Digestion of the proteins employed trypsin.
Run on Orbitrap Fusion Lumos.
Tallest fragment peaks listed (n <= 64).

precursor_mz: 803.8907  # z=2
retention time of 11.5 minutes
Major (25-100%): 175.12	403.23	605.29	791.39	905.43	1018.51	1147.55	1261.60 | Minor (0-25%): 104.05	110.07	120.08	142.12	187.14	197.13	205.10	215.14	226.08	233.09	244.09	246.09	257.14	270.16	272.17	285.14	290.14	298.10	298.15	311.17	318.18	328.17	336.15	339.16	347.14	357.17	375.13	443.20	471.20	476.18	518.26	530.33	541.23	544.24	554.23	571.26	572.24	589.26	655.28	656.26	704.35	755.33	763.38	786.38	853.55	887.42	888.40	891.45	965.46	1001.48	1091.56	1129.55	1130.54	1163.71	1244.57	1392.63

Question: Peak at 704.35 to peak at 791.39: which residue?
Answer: It works out to 87.04, which fits serine (S) (residue mass 87.03).

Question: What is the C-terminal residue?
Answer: Arginine, written R.

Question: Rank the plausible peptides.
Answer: LTMNELNSVSDLDR
Match confidence: 99%
Close rivals: none

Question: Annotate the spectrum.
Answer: 104.05 = M immonium | 175.12 = y1 | 187.14 = a2 | 197.13 = b2-H2O | 205.10 = internal TM-CO | 215.14 = b2 | 226.08 = internal NE-H2O | 233.09 = internal TM | 244.09 = internal NE | 246.09 = internal MN | 290.14 = y2 | 328.17 = b3-H2O | 339.16 = internal NEL-H2O | 347.14 = internal TMN | 357.17 = internal NEL | 375.13 = internal MNE | 403.23 = y3 | 443.20 = b4-NH3 | 476.18 = internal TMNE | 518.26 = y4 | 571.26 = b5-H2O | 572.24 = b5-NH3 | 589.26 = b5 | 605.29 = y5 | 704.35 = y6 | 791.39 = y7 | 887.42 = y8-H2O | 888.40 = y8-NH3 | 905.43 = y8 | 1001.48 = y9-NH3 | 1018.51 = y9 | 1129.55 = y10-H2O | 1130.54 = y10-NH3 | 1147.55 = y10 | 1244.57 = y11-NH3 | 1261.60 = y11 | 1392.63 = y12

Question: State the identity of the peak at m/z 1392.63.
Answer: Ion y12 is the peak at m/z 1392.63: the last 12 residues (MNELNSVSDLDR), charge 1+.

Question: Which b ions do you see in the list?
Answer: b2 and b5.